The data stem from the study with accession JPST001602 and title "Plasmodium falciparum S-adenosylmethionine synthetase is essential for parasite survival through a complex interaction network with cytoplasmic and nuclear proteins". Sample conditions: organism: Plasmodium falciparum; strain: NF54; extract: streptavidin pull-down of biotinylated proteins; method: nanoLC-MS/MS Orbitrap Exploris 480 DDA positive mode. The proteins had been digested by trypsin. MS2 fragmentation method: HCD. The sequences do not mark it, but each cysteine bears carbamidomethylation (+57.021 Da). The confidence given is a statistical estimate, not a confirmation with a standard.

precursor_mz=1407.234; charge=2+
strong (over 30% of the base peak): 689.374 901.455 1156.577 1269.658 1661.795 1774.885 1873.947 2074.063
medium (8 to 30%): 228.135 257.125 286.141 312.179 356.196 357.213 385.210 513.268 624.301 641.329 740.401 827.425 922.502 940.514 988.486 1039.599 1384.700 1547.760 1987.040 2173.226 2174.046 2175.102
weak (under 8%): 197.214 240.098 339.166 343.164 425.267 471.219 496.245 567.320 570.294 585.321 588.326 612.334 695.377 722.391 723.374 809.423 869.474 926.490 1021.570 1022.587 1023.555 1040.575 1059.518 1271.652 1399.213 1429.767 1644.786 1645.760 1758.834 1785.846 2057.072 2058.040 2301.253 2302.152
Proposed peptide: GIDVQQVSLVINYDLPASPDTYIHR
Conf.: 99%
Mods: none | Molecular formula: C126H197N33O40 | Theoretical neutral mass: 2812.4396 Da | Bond coverage: 20 of 24 | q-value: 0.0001 | Residues whose order the peaks leave open: G1-D3, P19-D20, H24-R25
Fragment matches:
y10	1156.577
y15	1774.885
y11	1269.658
y14	1661.795
y18	2074.063
y5	689.374
y7	901.455
y16	1873.947
y12	1384.700
y13	1547.760
b3	286.141
b7	740.401
b4	385.210
y2	312.179
b9-H2O	922.502
b6	641.329
y17	1987.040
VQQ internal	356.196
b8	827.425
b9	940.514
y8	988.486
QQ internal	257.125
b5	513.268
b6-NH3	624.301
VQ internal	228.135
a4	357.213
y9	1059.518
y3	425.267
DVQ internal	343.164
b10-H2O	1021.570
b7-NH3	723.374
y4	588.326
DVQQ internal	471.219
b5-NH3	496.245
y14-NH3	1644.786
b8-H2O	809.423
b7-H2O	722.391
b13	1429.767